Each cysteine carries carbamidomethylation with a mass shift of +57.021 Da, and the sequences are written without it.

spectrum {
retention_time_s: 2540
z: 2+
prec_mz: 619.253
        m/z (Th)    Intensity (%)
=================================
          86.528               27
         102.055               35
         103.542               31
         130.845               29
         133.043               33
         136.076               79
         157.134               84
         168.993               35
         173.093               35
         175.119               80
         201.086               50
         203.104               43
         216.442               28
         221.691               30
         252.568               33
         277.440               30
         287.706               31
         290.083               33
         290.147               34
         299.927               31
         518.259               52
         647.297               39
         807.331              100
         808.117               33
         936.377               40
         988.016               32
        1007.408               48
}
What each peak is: y1+ +R 175.12; y2+ +D 290.15; y4+ +VE 518.26; y5+ +E 647.30; y6+ +C 807.33; y7+ +E 936.38; y8+ +A 1007.41; a1+ 102.06; a2+ 203.10; int TA 173.09; int AE 201.09; int EC 290.08; imm C(cam) 133.04
Peptide call: ETAECEVEDR [99%]
PTMs: only the fixed ones | Chemical formula: C47H76N14O23S | Theoretical neutral mass: 1236.4928 Da | Share of listed intensity explained: 54% | Protein match: Uncharacterized protein (LtaPh_3549900, A0A640KU21) | Residues: 990-999 | Measured neutral mass: 1236.491 Da

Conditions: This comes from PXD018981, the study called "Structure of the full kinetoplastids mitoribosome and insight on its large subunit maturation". The study's record names Leishmania tarentolae and Trypanosoma cruzi cruzi. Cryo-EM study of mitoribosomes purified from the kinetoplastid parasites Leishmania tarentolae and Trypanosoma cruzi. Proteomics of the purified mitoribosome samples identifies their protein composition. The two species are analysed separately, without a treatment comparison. The digestion used trypsin. Recorded on Q Exactive.